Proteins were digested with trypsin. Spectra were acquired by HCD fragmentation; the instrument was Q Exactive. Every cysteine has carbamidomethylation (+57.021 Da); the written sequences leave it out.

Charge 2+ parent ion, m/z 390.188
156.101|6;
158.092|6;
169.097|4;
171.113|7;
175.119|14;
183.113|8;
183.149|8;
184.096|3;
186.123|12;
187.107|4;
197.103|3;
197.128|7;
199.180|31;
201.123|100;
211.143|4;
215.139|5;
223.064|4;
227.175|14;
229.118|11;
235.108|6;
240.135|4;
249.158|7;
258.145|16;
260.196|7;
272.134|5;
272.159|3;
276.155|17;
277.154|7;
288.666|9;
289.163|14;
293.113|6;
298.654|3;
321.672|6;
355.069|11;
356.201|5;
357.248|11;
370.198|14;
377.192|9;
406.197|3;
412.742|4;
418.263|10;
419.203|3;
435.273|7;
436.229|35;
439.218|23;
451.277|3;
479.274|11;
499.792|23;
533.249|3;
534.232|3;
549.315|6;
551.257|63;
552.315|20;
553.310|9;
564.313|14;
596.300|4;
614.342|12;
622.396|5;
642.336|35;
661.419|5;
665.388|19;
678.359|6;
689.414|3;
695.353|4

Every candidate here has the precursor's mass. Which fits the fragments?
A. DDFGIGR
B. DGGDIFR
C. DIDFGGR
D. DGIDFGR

C fits best.

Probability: 0.95
Assigned peaks: 175.119 -> y1; 289.163 -> y3; 436.229 -> y4; 551.257 -> y5; 229.118 -> b2; 158.092 -> y1-NH3; 272.134 -> y3-NH3; 419.203 -> y4-NH3; 533.249 -> y5-H2O; 534.232 -> y5-NH3; 201.123 -> a2